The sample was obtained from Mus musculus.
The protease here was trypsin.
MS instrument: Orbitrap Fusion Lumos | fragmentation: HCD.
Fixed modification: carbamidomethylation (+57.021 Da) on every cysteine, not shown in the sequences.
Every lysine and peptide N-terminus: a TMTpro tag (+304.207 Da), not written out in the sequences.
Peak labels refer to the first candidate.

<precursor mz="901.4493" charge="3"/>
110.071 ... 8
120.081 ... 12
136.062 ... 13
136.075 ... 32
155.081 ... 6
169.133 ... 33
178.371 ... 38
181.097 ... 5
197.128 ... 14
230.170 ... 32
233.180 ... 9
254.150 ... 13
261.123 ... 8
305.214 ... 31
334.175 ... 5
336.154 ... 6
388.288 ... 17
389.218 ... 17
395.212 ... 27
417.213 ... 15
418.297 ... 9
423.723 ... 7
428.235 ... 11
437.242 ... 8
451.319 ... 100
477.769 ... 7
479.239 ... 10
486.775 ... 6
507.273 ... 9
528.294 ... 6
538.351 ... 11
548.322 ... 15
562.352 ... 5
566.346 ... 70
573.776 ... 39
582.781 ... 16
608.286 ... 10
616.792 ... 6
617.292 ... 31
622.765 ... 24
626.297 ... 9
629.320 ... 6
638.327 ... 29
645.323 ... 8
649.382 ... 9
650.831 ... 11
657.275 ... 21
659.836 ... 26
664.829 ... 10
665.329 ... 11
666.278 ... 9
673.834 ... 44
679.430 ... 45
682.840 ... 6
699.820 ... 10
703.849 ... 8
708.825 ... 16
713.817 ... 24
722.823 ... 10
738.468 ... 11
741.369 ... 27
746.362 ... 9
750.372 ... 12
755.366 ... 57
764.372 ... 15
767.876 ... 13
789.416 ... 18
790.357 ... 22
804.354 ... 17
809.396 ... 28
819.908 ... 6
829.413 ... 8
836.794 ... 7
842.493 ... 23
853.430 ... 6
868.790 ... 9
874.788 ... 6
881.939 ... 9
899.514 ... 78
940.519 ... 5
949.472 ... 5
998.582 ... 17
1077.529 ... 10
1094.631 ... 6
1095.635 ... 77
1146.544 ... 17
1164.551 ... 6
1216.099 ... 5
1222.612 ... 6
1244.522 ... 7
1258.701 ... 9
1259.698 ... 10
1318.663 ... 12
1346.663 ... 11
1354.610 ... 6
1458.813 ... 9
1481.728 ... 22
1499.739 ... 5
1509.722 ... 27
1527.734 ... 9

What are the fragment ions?
136.075,imm Y
169.133,int(PV-CO)
197.128,int(PV)
254.150,int(PVG)
261.123,int(YP)
305.214,cleaved tag
334.175,int(GYL)
395.212,b5-H3PO4++
417.213,int(YPVG)
423.723,b6-H3PO4++
451.319,y1
507.273,b2
548.322,y7++
566.346,y2
573.776,b9-H3PO4++
617.292,b10-H3PO4++
622.765,b9++
645.323,int(PVGYLD)
657.275,b10-H2O++
666.278,b10++
673.834,b11-H3PO4++
679.430,y3
713.817,b11-H2O++
722.823,b11++
755.366,b12-H3PO4++
789.416,b5-H3PO4
804.354,b12++
842.493,y4
853.430,b14-H3PO4++
868.790,precursor-H3PO4+++
881.939,b15-H3PO4++
899.514,y5
998.582,y6
1077.529,b18-H3PO4++
1095.635,y7
1146.544,b9-H3PO4
1244.522,b9
1258.701,y8
1259.698,y8 isotope
1346.663,b11-H3PO4
1458.813,y10
1509.722,b12-H3PO4

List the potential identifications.
SDRGS[Phospho]GQGDSLYPVGYLDK
Estimated probability: 95%
Not ruled out: none close

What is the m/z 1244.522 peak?
The peak at m/z 1244.522 comes from b9, that is, the first 9 residues (SDRGSGQGD), charge 1+.

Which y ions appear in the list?
y1, y2, y3, y4, y5, y6, y7, y8 and y10.